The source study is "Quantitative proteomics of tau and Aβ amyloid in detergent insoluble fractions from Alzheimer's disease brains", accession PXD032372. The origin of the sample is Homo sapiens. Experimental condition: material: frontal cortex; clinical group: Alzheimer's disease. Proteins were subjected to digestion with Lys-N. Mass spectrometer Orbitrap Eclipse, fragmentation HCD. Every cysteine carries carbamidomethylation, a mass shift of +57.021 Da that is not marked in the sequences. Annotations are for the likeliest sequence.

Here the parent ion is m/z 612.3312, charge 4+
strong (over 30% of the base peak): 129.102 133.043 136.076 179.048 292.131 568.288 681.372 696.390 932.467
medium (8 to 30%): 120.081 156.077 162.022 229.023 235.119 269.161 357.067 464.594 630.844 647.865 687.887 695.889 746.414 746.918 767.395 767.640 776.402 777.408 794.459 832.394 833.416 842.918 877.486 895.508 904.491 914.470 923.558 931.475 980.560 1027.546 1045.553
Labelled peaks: 269.161: y2+ | 923.558: y9+ | 980.560: y10+ | 647.865: y13++ | 696.390: y14++ | 464.594: y14+++ | 776.402: y15++ | 235.119: b2+ | 568.288: b5+ | 681.372: b6+ | 794.459: b7+ | 895.508: b8+ | 687.887: y14-NH3++ | 767.395: y15-H2O++ | 877.486: b8-H2O+ | 133.043: immonium C(cam) | 136.076: immonium Y
Leading candidate: PHLGYILTCPSNLGTGLRAGVHI [high, 90%]
Modified residues: only the fixed ones
Elemental formula: C109H176N32O30S
Theoretical neutral mass: 2445.2951 Da
Precursor error: +0.2 ppm
Backbone bonds with an ion: 10 of 22
Protein match: Creatine kinase B-type (CKB, P12277)
Protein positions: 275-297
Taxon: Homo sapiens